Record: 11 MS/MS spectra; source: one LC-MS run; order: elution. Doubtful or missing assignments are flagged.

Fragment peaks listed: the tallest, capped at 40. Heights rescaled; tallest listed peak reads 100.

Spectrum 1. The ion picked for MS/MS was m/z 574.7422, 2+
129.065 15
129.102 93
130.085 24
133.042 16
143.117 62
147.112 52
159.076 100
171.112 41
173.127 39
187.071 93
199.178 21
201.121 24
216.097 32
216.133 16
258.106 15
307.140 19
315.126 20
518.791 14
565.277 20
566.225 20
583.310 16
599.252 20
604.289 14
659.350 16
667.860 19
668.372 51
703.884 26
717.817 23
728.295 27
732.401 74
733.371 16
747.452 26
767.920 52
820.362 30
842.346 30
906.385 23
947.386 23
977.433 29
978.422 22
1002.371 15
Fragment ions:
129.102 → y1-H2O
130.085 → y1-NH3
133.042 → imm. C(cam)
147.112 → y1
307.140 → y2
566.225 → prec-NH3²⁺
599.252 → b5
728.295 → b6
842.346 → b7
1002.371 → b8
Sequence: C[+39.9949]REVAENC[+57.0215]K (likely)

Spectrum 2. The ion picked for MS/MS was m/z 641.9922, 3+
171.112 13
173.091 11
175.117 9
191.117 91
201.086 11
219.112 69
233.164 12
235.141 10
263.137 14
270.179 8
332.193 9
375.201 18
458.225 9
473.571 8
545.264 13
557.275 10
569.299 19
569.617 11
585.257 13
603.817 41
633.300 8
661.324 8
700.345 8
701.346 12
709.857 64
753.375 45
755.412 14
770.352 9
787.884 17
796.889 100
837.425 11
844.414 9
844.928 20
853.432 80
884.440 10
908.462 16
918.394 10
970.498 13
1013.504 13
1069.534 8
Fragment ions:
191.117 → a2
219.112 → b2
332.193 → b3
375.201 → y4
603.817 → y11²⁺
661.324 → b12²⁺
701.346 → y13-NH3²⁺
709.857 → y13²⁺
753.375 → y14²⁺
787.884 → y15-H2O²⁺
796.889 → y15²⁺
844.414 → y16-H2O²⁺
844.928 → y16-NH3²⁺
853.432 → y16²⁺
970.498 → y9
Sequence: AFLSSPDHVNRPIN[+0.9840]GNGK (likely) or AFLSSPDHVN[+0.9840]RPINGNGK (unlikely)
Same sequence; the site is what is uncertain.

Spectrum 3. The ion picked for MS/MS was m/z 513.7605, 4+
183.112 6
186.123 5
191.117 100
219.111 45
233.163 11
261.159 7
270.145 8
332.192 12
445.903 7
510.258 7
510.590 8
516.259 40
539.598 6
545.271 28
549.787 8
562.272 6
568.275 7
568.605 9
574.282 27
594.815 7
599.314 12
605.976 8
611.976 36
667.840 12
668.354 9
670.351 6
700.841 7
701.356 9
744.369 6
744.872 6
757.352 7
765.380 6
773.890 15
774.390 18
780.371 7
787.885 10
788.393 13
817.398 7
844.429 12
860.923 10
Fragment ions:
186.123 → GK internal
191.117 → a2
219.111 → b2
233.163 → FL-CO internal
261.159 → FL internal
332.192 → b3
516.259 → y14³⁺
545.271 → y15³⁺
549.787 → y10²⁺
574.282 → b16³⁺
599.314 → y11²⁺
611.976 → y17³⁺
667.840 → y12²⁺
765.380 → y14-NH3²⁺
773.890 → y14²⁺
774.390 → y14²⁺ M+1
817.398 → y15²⁺
860.923 → b16²⁺
Sequence: AFLSSPDHVNRPINGN[+0.9840]GKQ (possible) or AFLSSPDHVNRPIN[+0.9840]GNGKQ (unlikely) or AFLSSPDHVN[+0.9840]RPINGNGKQ (unlikely)
Same sequence; the site is what is uncertain.

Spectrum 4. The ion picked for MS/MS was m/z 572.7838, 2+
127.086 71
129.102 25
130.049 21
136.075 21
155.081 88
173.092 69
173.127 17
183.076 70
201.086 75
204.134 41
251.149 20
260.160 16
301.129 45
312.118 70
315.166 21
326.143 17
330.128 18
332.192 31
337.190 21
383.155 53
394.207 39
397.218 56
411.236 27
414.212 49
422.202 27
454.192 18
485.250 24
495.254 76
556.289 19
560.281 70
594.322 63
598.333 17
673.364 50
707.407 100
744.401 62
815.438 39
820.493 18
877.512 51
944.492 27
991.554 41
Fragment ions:
130.049 → y1-NH3
136.075 → imm. Y
173.092 → a2
183.076 → b2-H2O
201.086 → b2
251.149 → HL internal
260.160 → y2
301.129 → YH internal
312.118 → b3-H2O
330.128 → b3
337.190 → y5²⁺
383.155 → b4-H2O
397.218 → y3
414.212 → IYH internal
454.192 → b5-H2O
485.250 → AIYH internal
560.281 → y4
673.364 → y5
744.401 → y6
815.438 → y7
Sequence: EAEAAIYHLQ (confident)
Precursor error: -2.6 ppm
Cleavages seen: 7 of 9
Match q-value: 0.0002
Cleavage: one end was not made by the enzyme
Residues whose order the peaks leave open: E1-A2, L9-Q10

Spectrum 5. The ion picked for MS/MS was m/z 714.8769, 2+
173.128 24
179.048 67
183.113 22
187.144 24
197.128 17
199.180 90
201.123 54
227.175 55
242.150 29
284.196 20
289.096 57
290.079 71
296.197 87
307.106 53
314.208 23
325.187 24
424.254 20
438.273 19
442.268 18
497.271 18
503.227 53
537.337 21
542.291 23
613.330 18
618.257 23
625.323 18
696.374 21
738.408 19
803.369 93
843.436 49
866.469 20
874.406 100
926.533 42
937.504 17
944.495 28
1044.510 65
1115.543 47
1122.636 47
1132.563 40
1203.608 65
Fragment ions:
173.128 → a2
179.048 → y1
183.113 → b2-H2O
197.128 → PV internal
201.123 → b2
242.150 → IAG internal
289.096 → y2-H2O
290.079 → y2-NH3
296.197 → b3-H2O
307.106 → y2
314.208 → b3
325.187 → PVQ internal
424.254 → b5-H2O
442.268 → b5
503.227 → y4
537.337 → b6-H2O
618.257 → y5
803.369 → y7
874.406 → y8
926.533 → b10
1044.510 → y10
1115.543 → y11
1122.636 → b12
Sequence: VTIAGLAGKDPVQC[+57.0215] (confident)
Precursor error: -3.5 ppm
Cleavages seen: 10 of 13
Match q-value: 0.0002
From protein: protein deglycase (Park7, G3IEU2)
Cleavage: one end was not made by the enzyme
Residues whose order the peaks leave open: V1-T2, G8-K9, P11-V12

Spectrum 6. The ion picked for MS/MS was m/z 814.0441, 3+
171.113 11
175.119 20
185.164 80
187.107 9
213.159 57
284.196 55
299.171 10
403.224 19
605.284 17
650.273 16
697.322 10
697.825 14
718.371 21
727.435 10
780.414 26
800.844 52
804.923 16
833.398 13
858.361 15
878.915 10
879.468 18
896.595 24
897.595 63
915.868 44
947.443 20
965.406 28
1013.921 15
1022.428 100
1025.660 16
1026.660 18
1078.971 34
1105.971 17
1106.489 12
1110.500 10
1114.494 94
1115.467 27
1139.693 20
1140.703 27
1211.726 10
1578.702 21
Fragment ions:
175.119 → y1
185.164 → a2
213.159 → b2
284.196 → b3
299.171 → AIN internal
403.224 → y3
605.284 → y5
718.371 → y6
833.398 → y7
858.361 → y15²⁺
915.868 → y16²⁺
947.443 → y8
965.406 → y17²⁺
1013.921 → y18-NH3²⁺
1022.428 → y18²⁺
1078.971 → y19²⁺
1105.971 → y20-NH3²⁺
1110.500 → y9
1114.494 → y20²⁺
1578.702 → y14
Sequence: VIAINVDDPDAANYNDISDVER, carrying a sodium ion in place of a proton (+21.982 Da) at an undetermined site (probable)

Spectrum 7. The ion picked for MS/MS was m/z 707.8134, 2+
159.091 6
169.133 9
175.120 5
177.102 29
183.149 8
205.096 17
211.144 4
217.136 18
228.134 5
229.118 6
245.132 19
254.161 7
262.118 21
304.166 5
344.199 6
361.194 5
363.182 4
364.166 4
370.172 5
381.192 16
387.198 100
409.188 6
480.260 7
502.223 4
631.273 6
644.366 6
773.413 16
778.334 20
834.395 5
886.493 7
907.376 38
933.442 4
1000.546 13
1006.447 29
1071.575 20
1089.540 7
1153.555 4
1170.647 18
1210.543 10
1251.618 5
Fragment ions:
177.102 → a2
205.096 → b2
229.118 → VE internal
254.161 → PR internal
262.118 → b3
304.166 → GFV internal
370.172 → y3-NH3
381.192 → a4
387.198 → y3
409.188 → b4
502.223 → y4
631.273 → y5
778.334 → y6
907.376 → y7
1006.447 → y8
1210.543 → y10
Sequence: GFGFVEFEDPRD (confident)
Precursor error: -5.5 ppm
Cleavages seen: 8 of 11
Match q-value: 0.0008
From protein: Serine/arginine-rich splicing factor 5 (Srsf5, A0A9J7G145)
Cleavage: one end was not made by the enzyme
Residues whose order the peaks leave open: G1-F2, P10-D12

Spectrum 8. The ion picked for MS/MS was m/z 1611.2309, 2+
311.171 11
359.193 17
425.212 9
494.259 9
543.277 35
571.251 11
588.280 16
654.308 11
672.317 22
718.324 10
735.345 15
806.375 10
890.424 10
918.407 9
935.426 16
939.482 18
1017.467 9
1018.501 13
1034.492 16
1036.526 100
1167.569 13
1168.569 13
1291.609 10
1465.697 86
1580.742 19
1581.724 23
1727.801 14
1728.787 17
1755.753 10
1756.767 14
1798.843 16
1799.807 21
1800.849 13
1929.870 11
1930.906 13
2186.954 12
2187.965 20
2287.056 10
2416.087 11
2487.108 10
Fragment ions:
311.171 → b3
359.193 → y3
425.212 → b4
494.259 → PPGIE internal
543.277 → y5
571.251 → b5-NH3
588.280 → b5
654.308 → y6-H2O
672.317 → y6
718.324 → b6-NH3
735.345 → b6
806.375 → b7
918.407 → b8-NH3
935.426 → b8
939.482 → y9
1017.467 → b9-NH3
1018.501 → y10-H2O
1034.492 → b9
1036.526 → y10
1167.569 → y11
1168.569 → y11 M+1
1291.609 → b11
1465.697 → y14
1580.742 → y15
1727.801 → y16
1755.753 → b15
1756.767 → b15 M+1
1798.843 → y17
1929.870 → y18
2186.954 → y20
2187.965 → y20 M+1
Sequence: NPVNYFAEVEQMAFDPSNMPPGIEPSPDK as its M+1 isotope (probable)
Cleavages seen: 18 of 28
From protein: Catalase (Cat, G3GYY6)
Residues whose order the peaks leave open: N1-V3, E10-Q11, P16-N18, P21-I23, P25-S26, P27-K29

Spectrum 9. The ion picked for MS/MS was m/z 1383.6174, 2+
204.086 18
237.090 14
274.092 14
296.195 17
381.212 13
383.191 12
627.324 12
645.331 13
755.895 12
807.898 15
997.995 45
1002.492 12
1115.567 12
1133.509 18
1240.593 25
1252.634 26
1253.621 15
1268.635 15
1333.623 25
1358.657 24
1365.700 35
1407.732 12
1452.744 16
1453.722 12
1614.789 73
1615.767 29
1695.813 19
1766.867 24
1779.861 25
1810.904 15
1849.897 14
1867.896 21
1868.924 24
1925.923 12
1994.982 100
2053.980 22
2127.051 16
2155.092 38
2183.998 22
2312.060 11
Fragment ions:
237.090 → y2
296.195 → b3-H2O
627.324 → b6-H2O
645.331 → b6
1002.492 → b9
1115.567 → b10
1252.634 → b11
1365.700 → b12
1452.744 → b13
1695.813 → b15
1766.867 → b16
1849.897 → b17-H2O
1867.896 → b17
2053.980 → b19
Sequence: ISLAEMLEDLHISQDATGEEGASMMS as its M+1 isotope (probable)
Cleavages seen: 11 of 25
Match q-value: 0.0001
Residues whose order the peaks leave open: I1-M6, L7-D9, Q14-D15, G18-E19, E20-M24, M25-S26

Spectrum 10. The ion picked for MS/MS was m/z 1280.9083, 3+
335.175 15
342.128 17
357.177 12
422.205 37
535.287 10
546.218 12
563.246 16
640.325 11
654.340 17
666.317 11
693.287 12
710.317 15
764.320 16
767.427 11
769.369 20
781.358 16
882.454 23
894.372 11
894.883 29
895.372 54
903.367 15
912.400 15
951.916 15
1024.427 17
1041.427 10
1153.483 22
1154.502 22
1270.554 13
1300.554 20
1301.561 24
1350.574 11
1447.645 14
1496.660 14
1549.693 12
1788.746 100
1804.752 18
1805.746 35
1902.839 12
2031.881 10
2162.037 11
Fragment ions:
335.175 → y3
342.128 → PDE internal
357.177 → GVAE internal
422.205 → y4
535.287 → y5
546.218 → b5-NH3
563.246 → b5
693.287 → b6-NH3
710.317 → b6
764.320 → b7-NH3
781.358 → b7
894.372 → b8-H2O
894.883 → y15²⁺
895.372 → b8-NH3
912.400 → b8
1024.427 → y9
1041.427 → b9
1153.483 → y10
1154.502 → b10
1300.554 → y11
1301.561 → y11 M+1
1447.645 → y12
1788.746 → y15
Sequence: GYDNLFAMEIDP[+15.9949]SLGVAELPDEFFEEDNMLSMGK as its M+1 isotope (probable)
Cleavages seen: 14 of 33
Residues whose order the peaks leave open: G1-L5, D11-L19, P20-E22, E26-M29, M32-K34

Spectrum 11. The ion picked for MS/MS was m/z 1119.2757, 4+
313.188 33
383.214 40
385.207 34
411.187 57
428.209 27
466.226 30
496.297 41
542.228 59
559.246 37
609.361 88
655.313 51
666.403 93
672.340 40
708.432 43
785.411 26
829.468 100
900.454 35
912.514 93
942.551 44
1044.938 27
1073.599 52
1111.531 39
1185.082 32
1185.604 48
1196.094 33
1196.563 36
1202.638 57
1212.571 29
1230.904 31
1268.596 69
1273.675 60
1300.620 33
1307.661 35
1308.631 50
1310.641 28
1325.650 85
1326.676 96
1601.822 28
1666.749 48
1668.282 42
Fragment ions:
313.188 → b3
383.214 → y3
411.187 → b4-NH3
428.209 → b4
496.297 → y4
542.228 → b5-NH3
559.246 → b5
655.313 → b6-NH3
666.403 → y6
672.340 → b6
785.411 → b7
829.468 → y7
900.454 → b8
942.551 → y8
1073.599 → y9
1111.531 → y29³⁺
1185.604 → y10-NH3
1196.094 → y21²⁺
1202.638 → y10
1273.675 → y11
1310.641 → y23²⁺
1326.676 → y12-H2O
1601.822 → y14
1666.749 → y29²⁺
Sequence: QALDMILDLEPDEELEDNPNQSDLIEQAAEMLYGLIHAR and a sodium ion in place of a proton (+21.982 Da), position not fixed by the fragments (possible)

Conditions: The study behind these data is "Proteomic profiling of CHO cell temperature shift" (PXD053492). The origin of the sample is Cricetulus griseus. Sample details: strain: CHO-K1 (monoclonal antibody producing); material: cells; medium: SFM-II; treatment: temperature shift to 31 °C. The peptides come from proteins digested with trypsin. Setup: Orbitrap Eclipse, HCD.